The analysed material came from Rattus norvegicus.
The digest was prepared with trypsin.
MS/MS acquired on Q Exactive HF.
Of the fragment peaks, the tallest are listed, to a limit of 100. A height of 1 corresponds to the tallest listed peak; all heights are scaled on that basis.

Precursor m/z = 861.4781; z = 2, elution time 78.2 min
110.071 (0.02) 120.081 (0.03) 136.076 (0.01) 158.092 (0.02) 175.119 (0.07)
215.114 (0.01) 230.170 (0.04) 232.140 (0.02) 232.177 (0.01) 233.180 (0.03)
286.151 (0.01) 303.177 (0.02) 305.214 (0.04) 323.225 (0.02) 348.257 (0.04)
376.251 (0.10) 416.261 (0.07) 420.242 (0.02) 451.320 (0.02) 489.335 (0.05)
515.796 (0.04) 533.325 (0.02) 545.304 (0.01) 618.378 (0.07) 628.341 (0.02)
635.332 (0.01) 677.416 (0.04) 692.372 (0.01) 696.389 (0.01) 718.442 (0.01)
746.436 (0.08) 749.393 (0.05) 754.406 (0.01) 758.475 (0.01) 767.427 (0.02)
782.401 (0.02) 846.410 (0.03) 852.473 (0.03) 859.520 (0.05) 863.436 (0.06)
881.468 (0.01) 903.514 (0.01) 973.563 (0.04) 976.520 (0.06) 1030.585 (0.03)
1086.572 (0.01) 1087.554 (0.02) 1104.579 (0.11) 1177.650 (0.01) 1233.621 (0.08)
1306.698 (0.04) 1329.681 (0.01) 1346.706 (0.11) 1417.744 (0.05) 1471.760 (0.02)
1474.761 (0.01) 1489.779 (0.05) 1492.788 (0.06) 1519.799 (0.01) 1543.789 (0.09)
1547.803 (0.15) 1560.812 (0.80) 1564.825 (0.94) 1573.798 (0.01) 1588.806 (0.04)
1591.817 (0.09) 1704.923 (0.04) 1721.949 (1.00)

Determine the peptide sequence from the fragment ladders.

The precursor has m/z 861.4781 and charge 2+, which gives a neutral mass of 1720.942 Da.

Series: y; read from: C-terminus; start: water plus a proton (19.018):
y1 175.119: +156.101 = R
y2 232.140: +57.021 = G
y3 303.177: +71.037 = A
y4 416.261: +113.084 = L/I
y5 545.304: +129.043 = E
y6 692.372: +147.068 = F
y7 749.393: +57.021 = G
y8 863.436: +114.043 = N
y9 976.520: +113.084 = L/I
y10 1104.579: +128.059 = Q
y11 1233.621: +129.042 = E
y12 1346.706: +113.085 = L/I
From the last y ion to the intact peptide (MH+): 375.24 = A with the terminal +304.21

b series, N-terminal residue first, counted from a proton (1.007):
b1 376.251: +375.244 = A with the terminal +304.21
b2 489.335: +113.084 = L/I
b3 618.378: +129.043 = E
b4 746.436: +128.058 = Q
b5 859.520: +113.084 = L/I
b6 973.563: +114.043 = N
b7 1030.585: +57.022 = G
b8 1177.650: +147.065 = F
b9 1306.698: +129.048 = E

Matched peptide: [TMTpro]-ALEQLNGFELAGR. Calculated mass: 1720.943 Da. The ladders do not distinguish L from I.

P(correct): 99%
Annotated peaks: 120.081 imm(F), 158.092 y1-NH3, 175.119 y1, 215.114 y2-NH3, 232.140 y2, 286.151 y3-NH3, 303.177 y3, 305.214 tag ion, 348.257 a1, 376.251 b1, 416.261 y4, 489.335 b2, 545.304 y5, 618.378 b3, 692.372 y6, 718.442 a4, 746.436 b4, 749.393 y7, 846.410 y8-NH3, 852.473 precursor-H2O++, 859.520 b5, 863.436 y8, 973.563 b6, 976.520 y9, 1030.585 b7, 1086.572 y10-H2O, 1087.554 y10-NH3, 1104.579 y10, 1177.650 b8, 1233.621 y11, 1306.698 b9, 1329.681 y12-NH3, 1346.706 y12, 1721.949 precursor